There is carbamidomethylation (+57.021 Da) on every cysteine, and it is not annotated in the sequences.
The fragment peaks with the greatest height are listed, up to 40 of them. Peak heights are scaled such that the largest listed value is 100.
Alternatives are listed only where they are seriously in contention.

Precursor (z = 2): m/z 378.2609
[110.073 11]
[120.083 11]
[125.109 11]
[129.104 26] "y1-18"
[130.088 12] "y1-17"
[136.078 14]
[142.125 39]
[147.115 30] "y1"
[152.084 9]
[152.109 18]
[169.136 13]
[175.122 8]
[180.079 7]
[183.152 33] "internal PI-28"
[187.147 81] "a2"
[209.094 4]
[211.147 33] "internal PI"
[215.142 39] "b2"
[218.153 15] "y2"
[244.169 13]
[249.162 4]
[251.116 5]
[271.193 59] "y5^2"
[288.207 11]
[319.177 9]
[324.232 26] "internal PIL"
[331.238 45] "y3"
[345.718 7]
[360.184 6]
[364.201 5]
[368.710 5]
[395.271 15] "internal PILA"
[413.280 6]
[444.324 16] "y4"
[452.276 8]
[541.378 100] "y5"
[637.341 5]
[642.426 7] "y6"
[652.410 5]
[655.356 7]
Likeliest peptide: LTPILAK
Est. probability: 0.99
PTMs: none; Elemental formula: C36H66N8O9; Mass error: +15.8 ppm; Share of listed intensity explained: 69%; Bonds covered: 6 of 6; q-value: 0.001; Protein: Foldase protein PrsA (prsA, A0AAW9K2S6); Taxon: Carnobacterium maltaromaticum

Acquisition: Sample details: material: bacterial cells; medium: meat simulation medium; time: exponential growth phase. Digestion of the proteins employed trypsin. Spectra were acquired by HCD fragmentation; the instrument was Q Exactive HF-X.